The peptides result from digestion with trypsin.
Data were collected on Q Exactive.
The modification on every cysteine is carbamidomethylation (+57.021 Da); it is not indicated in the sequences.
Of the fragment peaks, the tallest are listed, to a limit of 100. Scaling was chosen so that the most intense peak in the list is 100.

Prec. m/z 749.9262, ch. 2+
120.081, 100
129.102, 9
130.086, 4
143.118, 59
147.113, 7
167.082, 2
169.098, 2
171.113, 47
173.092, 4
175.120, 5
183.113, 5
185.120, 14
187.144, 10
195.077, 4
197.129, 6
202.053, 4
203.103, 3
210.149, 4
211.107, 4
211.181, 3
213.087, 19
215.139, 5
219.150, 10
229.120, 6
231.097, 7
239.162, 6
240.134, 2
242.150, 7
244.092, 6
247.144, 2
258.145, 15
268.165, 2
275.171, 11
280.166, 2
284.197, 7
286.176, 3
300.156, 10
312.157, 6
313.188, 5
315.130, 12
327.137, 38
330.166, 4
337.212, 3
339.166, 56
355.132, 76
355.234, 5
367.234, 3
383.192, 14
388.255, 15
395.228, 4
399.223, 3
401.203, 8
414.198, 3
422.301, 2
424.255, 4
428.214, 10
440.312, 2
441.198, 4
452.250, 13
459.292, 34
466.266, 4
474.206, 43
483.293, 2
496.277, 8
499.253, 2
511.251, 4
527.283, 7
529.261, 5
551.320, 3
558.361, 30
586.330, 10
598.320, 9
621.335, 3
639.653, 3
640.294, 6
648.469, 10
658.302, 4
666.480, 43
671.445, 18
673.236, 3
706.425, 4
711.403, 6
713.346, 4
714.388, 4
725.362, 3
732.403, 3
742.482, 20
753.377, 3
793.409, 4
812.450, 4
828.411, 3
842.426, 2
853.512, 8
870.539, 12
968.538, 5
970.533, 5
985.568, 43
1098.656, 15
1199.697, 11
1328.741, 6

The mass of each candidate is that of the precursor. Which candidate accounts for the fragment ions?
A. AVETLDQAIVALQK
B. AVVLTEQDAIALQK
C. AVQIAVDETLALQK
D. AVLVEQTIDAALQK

It's A: AVETLDQAIVALQK.

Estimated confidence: firm
Interpreted peaks: 129.10 (y1-H2O); 130.09 (y1-NH3); 143.12 (a2); 147.11 (y1); 171.11 (b2); 258.15 (y2-NH3); 275.17 (y2); 284.20 (internal-AIV); 300.16 (b3); 312.16 (internal-VET-H2O); 313.19 (internal-QAI); 315.13 (internal-DQA); 330.17 (internal-VET); 355.23 (internal-AIVA); 383.19 (b4-H2O); 388.26 (y3); 401.20 (b4); 428.21 (internal-LDQA); 459.29 (y4); 496.28 (b5-H2O); 558.36 (y5); 671.45 (y6); 742.48 (y7); 828.41 (b8); 853.51 (y8-NH3); 870.54 (y8); 968.54 (y9-NH3); 985.57 (y9); 1098.66 (y10); 1199.70 (y11); 1328.74 (y12)